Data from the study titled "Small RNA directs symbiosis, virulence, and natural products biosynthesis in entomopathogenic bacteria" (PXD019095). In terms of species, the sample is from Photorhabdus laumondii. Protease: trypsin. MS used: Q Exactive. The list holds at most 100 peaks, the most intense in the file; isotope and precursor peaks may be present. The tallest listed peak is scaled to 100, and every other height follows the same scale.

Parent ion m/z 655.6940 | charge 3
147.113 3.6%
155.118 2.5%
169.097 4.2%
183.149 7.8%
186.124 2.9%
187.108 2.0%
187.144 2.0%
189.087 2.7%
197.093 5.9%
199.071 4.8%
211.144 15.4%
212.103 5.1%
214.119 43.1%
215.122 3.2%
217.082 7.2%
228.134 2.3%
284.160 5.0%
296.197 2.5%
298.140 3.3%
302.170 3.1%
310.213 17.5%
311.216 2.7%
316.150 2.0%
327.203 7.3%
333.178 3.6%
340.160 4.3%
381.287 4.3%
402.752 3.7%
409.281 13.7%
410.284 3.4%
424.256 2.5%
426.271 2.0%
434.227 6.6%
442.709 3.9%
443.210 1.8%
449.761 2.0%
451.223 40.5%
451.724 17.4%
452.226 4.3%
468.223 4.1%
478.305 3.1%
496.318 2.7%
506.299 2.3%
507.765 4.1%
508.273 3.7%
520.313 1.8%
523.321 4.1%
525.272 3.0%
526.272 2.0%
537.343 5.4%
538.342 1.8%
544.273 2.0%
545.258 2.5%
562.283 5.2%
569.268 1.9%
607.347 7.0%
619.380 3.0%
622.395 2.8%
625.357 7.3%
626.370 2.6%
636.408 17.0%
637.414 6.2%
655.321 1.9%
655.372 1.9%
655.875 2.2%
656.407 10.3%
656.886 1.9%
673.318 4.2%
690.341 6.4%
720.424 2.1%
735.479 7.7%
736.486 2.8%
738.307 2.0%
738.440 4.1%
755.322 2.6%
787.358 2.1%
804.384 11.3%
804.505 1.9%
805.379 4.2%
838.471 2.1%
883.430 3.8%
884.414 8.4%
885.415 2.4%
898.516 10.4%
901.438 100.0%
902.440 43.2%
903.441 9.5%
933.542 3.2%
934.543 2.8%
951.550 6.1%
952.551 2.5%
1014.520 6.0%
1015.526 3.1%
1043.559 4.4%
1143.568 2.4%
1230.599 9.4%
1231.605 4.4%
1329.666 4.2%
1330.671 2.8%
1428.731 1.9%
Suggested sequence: VNIPLVVSEIPNQQTGEK (prob. 98%)
Formula: C86H145N23O29; Precursor mass error: +1.2 ppm; Share of listed intensity explained: 85%; Backbone bonds with an ion: 15 of 17; Measured neutral mass: 1964.060 Da; Residues whose order the peaks leave open: V1-N2, G16-E17
Fragment matches:
147.113  y1
169.097  VS-18 internal
183.149  IP-28 internal
186.124  a2
187.108  VS internal
189.087  SE-28 internal
197.093  b2-17
199.071  SE-18 internal
211.144  IP internal
212.103  PN internal
214.119  b2
215.122  b2 isotope
217.082  SE internal
228.134  NI internal
310.213  PLV internal
311.216  PLV internal isotope
316.150  y3-17
327.203  b3
333.178  y3
340.160  PNQ internal
409.281  PLVV internal
410.284  PLVV internal isotope
424.256  b4
434.227  y4
442.709  y8-17^2+
443.210  y8-17^2+ isotope
451.223  y8^2+
451.724  y8^2+ isotope
452.226  y8^2+ 2nd isotope
468.223  PNQQ internal
496.318  PLVVS internal
507.765  y9^2+
508.273  y9^2+ isotope
520.313  b5-17
537.343  b5
538.342  b5 isotope
544.273  y5-18
545.258  y5-17
562.283  y5
569.268  PNQQT internal
619.380  b6-17
625.357  PLVVSE internal
626.370  PLVVSE internal isotope
636.408  b6
637.414  b6 isotope
673.318  y6-17
690.341  y6
735.479  b7
736.486  b7 isotope
787.358  y7-17
804.384  y7
804.505  b8-18
805.379  y7 isotope
883.430  y8-18
884.414  y8-17
885.415  y8-17 isotope
901.438  y8
902.440  y8 isotope
903.441  y8 2nd isotope
933.542  b9-18
934.543  b9-18 isotope
951.550  b9
952.551  b9 isotope
1014.520  y9
1015.526  y9 isotope
1143.568  y10
1230.599  y11
1231.605  y11 isotope
1329.666  y12
1330.671  y12 isotope
1428.731  y13